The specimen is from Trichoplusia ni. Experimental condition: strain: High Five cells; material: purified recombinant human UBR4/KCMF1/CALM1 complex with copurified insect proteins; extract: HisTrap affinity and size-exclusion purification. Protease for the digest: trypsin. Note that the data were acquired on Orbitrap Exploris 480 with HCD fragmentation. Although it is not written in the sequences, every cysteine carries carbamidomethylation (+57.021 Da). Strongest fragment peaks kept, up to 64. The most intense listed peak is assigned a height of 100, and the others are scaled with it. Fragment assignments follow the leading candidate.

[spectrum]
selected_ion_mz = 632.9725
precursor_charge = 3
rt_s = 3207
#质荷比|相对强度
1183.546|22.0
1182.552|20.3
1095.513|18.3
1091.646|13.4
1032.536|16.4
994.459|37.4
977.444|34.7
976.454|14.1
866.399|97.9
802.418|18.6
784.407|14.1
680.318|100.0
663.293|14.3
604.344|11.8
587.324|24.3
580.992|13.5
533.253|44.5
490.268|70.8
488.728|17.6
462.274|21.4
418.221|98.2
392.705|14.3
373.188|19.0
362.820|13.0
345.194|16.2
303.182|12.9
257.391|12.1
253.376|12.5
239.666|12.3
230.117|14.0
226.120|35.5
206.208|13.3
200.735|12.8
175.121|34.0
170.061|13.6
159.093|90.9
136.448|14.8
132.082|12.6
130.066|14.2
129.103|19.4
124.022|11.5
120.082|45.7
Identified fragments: 175.121 is y1+ +R, 418.221 is y3+ +GW, 533.253 is y4+ +D, 680.318 is y5+ +F, 866.399 is y6+ +W, 994.459 is y7+ +Q, 1095.513 is y8+ +T, 1182.552 is y9+ +S, 490.268 is b4+, 587.324 is b5+ +P, 802.418 is b7+ +QS, 663.293 is y5-NH3+, 976.454 is y7-H2O+, 977.444 is y7-NH3+, 488.728 is y7-H2O++, 373.188 is b3-H2O+, 784.407 is b7-H2O+, 392.705 is b7-H2O++, 462.274 is a4+, 226.120 is internal PQ, 230.117 is internal TQ, 120.082 is Imm-F, 159.093 is Imm-W, 1183.546 is y9+ isotope
Sequence: KFDVPQSTQWFDGWR [99%]
Mods: none | Formula: C89H121N23O24 | Monoisotopic mass: 1895.8955 Da | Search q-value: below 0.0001 | Measured neutral mass: 1895.896 Da